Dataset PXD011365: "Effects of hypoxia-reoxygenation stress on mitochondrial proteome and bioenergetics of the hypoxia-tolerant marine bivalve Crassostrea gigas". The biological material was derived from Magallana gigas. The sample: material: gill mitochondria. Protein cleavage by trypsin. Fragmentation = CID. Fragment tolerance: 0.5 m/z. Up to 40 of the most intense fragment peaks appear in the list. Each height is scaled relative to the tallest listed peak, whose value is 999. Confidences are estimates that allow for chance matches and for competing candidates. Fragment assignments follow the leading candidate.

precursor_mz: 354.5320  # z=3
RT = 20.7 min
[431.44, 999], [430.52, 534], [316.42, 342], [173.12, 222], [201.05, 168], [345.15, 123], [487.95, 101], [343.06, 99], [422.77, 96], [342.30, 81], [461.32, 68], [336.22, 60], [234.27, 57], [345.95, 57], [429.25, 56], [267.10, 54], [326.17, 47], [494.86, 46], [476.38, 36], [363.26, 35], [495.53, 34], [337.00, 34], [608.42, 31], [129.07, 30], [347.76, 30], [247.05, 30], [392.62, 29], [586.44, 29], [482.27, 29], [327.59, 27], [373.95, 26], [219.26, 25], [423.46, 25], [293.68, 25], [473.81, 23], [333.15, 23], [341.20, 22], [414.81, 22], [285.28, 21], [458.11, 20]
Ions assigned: y2 +SK at 234.27, y3 +E at 363.26, y4 +L at 476.38, y7(2+) +KEQ at 431.44, y8(2+) +L at 487.95, b2 +SL at 201.05, b5 +KEQ at 586.44, b7(2+) +LE at 414.81, y3-H2O at 345.15, a2 at 173.12
Leading candidate: SLKEQLESK
Posterior probability: 99%
Other contenders: none
Mods: none
Chemical formula: C45H80N12O17
Monoisotopic mass: 1060.5764 Da
Bonds covered: 5 of 8
Measured neutral mass: 1060.574 Da